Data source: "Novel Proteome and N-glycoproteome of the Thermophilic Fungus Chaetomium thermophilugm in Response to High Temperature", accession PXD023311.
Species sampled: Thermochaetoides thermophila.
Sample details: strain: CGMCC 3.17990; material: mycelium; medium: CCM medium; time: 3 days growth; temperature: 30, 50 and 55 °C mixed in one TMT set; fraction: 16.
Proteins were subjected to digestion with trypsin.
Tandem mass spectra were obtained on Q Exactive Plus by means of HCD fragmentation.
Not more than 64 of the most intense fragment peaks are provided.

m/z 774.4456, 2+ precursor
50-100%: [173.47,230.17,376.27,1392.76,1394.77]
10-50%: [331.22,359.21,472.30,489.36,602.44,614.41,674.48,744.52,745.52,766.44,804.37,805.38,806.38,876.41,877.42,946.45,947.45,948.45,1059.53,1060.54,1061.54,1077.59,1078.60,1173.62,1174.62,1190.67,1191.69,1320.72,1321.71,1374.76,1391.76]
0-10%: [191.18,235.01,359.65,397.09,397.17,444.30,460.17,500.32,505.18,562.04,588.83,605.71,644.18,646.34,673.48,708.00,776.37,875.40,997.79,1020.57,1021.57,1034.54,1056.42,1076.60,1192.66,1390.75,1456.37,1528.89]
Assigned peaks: 230.17: whole tag | 331.22: a1 | 359.21: b1 | 376.27: y1 | 444.30: a2 | 472.30: b2 | 489.36: y2 | 602.44: y3 | 673.48: y4 | 744.52: y5 | 804.37: b5 | 875.40: b6 | 946.45: b7 | 1059.53: b8 | 1076.60: y8
Proposed sequence: [TMT6plex]-ELGC[Carbamidomethyl]DAALLK[TMT6plex]
Conf.: secure
Calculated mass: 1546.8795 Da
Intensity explained: 26%
Backbone bonds with an ion: 7 of 9
Taxon: Chaetomium thermophilum
Stretches of unproven order: G3-D5